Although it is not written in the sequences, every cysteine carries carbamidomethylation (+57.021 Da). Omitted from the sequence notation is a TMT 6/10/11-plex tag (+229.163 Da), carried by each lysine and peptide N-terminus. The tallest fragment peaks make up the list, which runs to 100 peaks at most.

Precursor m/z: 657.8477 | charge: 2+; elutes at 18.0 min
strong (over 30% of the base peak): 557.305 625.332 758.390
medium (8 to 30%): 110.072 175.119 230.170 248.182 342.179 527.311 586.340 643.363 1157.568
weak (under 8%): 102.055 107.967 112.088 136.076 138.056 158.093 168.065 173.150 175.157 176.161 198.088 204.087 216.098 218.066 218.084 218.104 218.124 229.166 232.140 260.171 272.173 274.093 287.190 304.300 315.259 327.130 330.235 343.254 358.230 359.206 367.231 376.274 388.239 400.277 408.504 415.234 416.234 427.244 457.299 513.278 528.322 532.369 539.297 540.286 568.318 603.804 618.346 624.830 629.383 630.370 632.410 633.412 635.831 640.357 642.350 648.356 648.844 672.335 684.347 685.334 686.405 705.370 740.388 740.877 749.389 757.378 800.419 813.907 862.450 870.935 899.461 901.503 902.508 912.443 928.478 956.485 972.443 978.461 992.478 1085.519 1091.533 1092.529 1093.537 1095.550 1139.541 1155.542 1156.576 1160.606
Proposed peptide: LGQDDPTPSR
Reliability: fairly high
PTMs: only the fixed ones
Mass error: +2.3 ppm
Matched intensity: 46%
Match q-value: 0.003
Source protein: Ribonuclease 3 (Drosha, E9PTR3)
Position in protein: 951-960
Annotation: 112.088 is immonium R-NH3; 158.093 is y1-NH3; 175.119 is y1; 230.170 is tag ion; 315.259 is a1; 342.179 is y3-NH3; 343.254 is b1; 359.206 is y3; 400.277 is b2; 539.297 is y5-H2O; 540.286 is y5-NH3; 557.305 is y5; 643.363 is b4; 648.844 is precursor-H2O 2+; 672.335 is y6; 740.388 is b5-H2O; 758.390 is b5; 956.485 is b7; 972.443 is y9

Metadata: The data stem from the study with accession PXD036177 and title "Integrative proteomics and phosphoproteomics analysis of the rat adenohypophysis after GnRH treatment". The material is from Rattus norvegicus. Experimental condition: material: adenohypophysis; multiplexed conditions: negative control and GnRH (gonadorelin) treated. Protease: trypsin. Instrument = Q Exactive HF; fragmentation = HCD.